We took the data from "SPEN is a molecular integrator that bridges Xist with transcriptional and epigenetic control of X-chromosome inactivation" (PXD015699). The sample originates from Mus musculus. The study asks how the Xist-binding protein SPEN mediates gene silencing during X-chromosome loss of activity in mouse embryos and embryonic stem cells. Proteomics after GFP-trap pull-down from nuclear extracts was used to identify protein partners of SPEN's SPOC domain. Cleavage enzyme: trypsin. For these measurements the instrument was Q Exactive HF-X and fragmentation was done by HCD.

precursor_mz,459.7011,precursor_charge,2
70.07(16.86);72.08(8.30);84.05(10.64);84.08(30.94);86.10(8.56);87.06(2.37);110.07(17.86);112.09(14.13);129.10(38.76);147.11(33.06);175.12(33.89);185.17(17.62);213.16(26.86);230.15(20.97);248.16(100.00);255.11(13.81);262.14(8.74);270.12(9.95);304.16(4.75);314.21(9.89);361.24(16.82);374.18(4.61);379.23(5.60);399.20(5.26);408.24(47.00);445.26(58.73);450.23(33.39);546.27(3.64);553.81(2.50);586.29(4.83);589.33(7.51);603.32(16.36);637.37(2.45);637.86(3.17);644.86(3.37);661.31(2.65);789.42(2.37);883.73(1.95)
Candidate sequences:
- QEDFHDK - good, 90%
Formula: C39H55N11O15 | Calculated monoisotopic mass: 917.3879 Da | Intensity explained: 23% | Bond coverage: 4 of 6 | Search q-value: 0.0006 | Source protein: YLP motif-containing protein 1 (Ylpm1, D3YWX2) | Species: Mus musculus | Measured neutral mass: 917.388 Da
Assignments: 84.05 is immonium E-H2O, 84.08 is immonium K-NH3, 110.07 is immonium H, 129.10 is y1-H2O, 147.11 is y1, 262.14 is y2, 399.20 is y3, 546.27 is y4